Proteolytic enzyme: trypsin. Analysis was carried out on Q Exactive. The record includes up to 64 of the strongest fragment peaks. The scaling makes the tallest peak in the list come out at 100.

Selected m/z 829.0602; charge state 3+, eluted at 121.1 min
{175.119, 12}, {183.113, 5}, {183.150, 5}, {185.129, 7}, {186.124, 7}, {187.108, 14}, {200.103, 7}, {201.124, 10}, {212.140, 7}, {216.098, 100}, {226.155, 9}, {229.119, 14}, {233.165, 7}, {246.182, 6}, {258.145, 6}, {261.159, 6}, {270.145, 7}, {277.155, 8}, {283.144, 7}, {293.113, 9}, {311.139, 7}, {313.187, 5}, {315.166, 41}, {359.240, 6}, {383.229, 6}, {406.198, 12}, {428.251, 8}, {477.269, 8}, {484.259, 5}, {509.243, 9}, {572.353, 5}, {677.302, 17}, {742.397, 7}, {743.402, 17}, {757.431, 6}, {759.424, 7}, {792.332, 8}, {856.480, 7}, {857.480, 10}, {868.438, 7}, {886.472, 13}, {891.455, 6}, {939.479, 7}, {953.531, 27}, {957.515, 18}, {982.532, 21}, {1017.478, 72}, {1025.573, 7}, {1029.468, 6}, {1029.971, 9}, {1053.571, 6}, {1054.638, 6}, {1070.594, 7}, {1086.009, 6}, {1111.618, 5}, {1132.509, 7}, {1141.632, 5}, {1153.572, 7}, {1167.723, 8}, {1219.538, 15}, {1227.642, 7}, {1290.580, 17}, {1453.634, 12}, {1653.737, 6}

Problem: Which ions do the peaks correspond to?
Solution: 175.119 is y1; 677.302 is y5; 792.332 is y6; 1017.478 is y8; 509.243 is y8++; 1132.509 is y9; 1219.538 is y10; 1290.580 is y11; 1453.634 is y12; 1029.468 is y17++; 1086.009 is y18++; 216.098 is b2; 315.166 is b3; 428.251 is b4; 886.472 is b8-H2O; 185.129 is int LA; 200.103 is int AQ; 226.155 is int PK; 277.155 is int LY; 293.113 is int YE; 313.187 is int LAQ; 406.198 is int LYE; 1029.971 is y17++ isotope

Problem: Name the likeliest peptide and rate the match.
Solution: TNVLYELAQYASDPKDQENMR
ID confidence: 99%
Further peaks fit a co-eluting peptide: DVPKPLSTDEALDSLTAGFMSSAPAAPNKQEK (4+), giving 743.402 is y6; 982.532 is y9; 1053.571 is y10; 1153.572 is b11; 1227.642 is y12